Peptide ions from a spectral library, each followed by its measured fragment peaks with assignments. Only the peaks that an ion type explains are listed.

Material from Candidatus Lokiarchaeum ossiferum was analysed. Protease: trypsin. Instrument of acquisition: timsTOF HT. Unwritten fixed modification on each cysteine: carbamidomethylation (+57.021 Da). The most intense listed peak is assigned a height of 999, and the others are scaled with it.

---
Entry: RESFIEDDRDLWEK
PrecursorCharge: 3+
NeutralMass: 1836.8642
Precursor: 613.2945
mz_values: [423.726,481.242,557.308,574.768,607.297,607.623,632.287,688.838,767.859,781.872,782.377,846.389,846.893,877.411,992.434]
intensity_values: [265,835,150,183,269,753,515,241,205,249,349,836,999,997,197]
ion: ["y6++","y7++","y4-H2O","b9++","precursor-H2O+++","precursor-NH3+++","b10++","b11++","y12-H2O++","b12++","b12++ 13C","b13++","b13++ 13C","b7","b8"]
Estimated confidence: very likely

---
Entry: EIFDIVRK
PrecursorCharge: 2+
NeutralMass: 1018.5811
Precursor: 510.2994
mz_values: [215.137,263.101,303.213,307.187,389.234,402.285,445.775,487.217,501.294,515.367,613.370,630.393,759.452,760.432,777.465]
intensity_values: [92,28,30,19,143,121,115,75,272,175,29,667,26,31,999]
ion: ["a2","internal-FD","y2","y5-NH3++","y6++","y3","y7++","b4-H2O","precursor-H2O++","y4","y5-NH3","y5","y6-H2O","y6-NH3","y6"]
Estimated confidence: near certain

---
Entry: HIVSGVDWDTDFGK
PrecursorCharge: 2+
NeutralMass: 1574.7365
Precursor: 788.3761
mz_values: [223.153,251.147,300.192,350.223,351.202,437.251,593.339,665.290,682.308,708.360,868.387,894.456,983.404,1009.479,1139.492,1226.551,1307.589,1325.590,1438.703]
intensity_values: [821,229,153,199,276,126,246,178,166,190,347,451,321,183,229,238,174,999,210]
ion: ["a2","b2","internal-IVS","b3","y3","b4","b6","y6-NH3","y6","b7","y7","b8","y8","b9","y10","y11","y12-H2O","y12","y13"]
Estimated confidence: near certain

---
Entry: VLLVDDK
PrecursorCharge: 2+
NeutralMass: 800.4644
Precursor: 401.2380
mz_values: [213.158,262.138,326.242,328.188,330.130,359.154,360.137,377.165,458.223,476.235,589.317,702.404]
intensity_values: [32,184,48,28,22,50,57,241,77,337,999,465]
ion: ["b2","y2","b3","internal-LVD","internal-VDD","y3-H2O","y3-NH3","y3","y4-H2O","y4","y5","y6"]
Estimated confidence: very likely

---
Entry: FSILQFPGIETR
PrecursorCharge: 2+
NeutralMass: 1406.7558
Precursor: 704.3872
mz_values: [235.107,243.132,330.182,348.196,355.231,389.219,405.202,443.269,461.276,572.308,575.308,589.331,630.863,672.370,736.406,816.425,819.432,930.479,947.491,1060.578]
intensity_values: [44,60,148,60,74,54,52,58,86,153,62,121,51,999,127,43,953,89,637,435]
ion: ["b2","internal-IE","b3-H2O","b3","internal-ILQ","internal-LQF","y3","b4-H2O","b4","b5-NH3","y5","b5","y11++","y6","b6","b7-NH3","y7","y8-NH3","y8","y9"]
Estimated confidence: near certain

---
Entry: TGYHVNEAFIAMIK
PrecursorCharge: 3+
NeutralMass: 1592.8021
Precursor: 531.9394
mz_values: [316.169,391.236,401.176,462.273,463.239,514.239,558.267,575.358,636.845,644.312,654.301,655.287,672.306,718.367,722.426,737.879,746.890,747.394,773.359,793.463,801.354,855.365,872.394,1019.466,1036.543]
intensity_values: [70,252,299,618,113,113,123,987,112,90,138,87,389,100,943,84,128,133,184,326,999,179,717,245,96]
ion: ["internal-IAM","y3","b7++","y4","internal-FIAM","internal-YHVN","b5","y5","y11++","a6","b6-H2O","b6-NH3","b6","y12++","y6","y13-H2O++","y13++","y13++ 13C","a7","y7","b7","b8-NH3","b8","b9","y9"]
Estimated confidence: near certain